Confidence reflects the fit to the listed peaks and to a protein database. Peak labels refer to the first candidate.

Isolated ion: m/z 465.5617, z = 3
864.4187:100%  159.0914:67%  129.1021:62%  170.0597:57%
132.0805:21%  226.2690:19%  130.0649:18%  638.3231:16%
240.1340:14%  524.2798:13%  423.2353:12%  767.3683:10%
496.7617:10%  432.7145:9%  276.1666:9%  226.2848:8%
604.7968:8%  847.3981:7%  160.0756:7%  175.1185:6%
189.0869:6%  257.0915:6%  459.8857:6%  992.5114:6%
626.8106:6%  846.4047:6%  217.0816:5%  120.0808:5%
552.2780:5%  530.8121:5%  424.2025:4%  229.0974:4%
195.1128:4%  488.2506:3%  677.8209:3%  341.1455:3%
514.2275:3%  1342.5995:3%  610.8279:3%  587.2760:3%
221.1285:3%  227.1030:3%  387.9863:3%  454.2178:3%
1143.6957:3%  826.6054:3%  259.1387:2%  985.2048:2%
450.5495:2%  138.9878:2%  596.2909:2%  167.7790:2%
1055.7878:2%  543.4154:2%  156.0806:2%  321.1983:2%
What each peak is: {"175.12": "y1", "276.17": "y2", "423.24": "y3", "524.28": "y4", "638.32": "y5", "767.37": "y6", "864.42": "y7", "432.71": "y7^2+", "992.51": "y8", "496.76": "y8^2+", "604.80": "y10^2+", "259.14": "y2-NH3", "846.40": "y7-H2O", "847.40": "y7-NH3", "424.20": "y7-NH3^2+", "488.25": "y8-NH3^2+", "552.28": "y9-H2O^2+", "596.29": "y10-NH3^2+", "514.23": "b4-NH3", "459.89": "precursor-NH3^3+", "189.09": "internal SE-CO", "217.08": "internal SE", "227.10": "internal PE", "341.15": "internal PEN", "120.08": "immonium F", "159.09": "immonium W"}
Leading candidate: WSEKPENTFTR [secure]
Elemental formula: C62H91N17O20 | Protein: DNA-directed RNA polymerase subunit beta N-terminal section (rpoB1, Q8HTL6) | Protein's organism: Chlamydomonas reinhardtii | Stretches of unproven order: S2-E3

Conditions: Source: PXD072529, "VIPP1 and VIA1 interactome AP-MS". The study's record names Synechocystis sp. PCC 6803 and Chlamydomonas reinhardtii. Experimental condition: extract: co-immunoprecipitation eluate, in-gel trypsin digest. Enzyme used for proteolysis: trypsin. Fragmentation | HCD.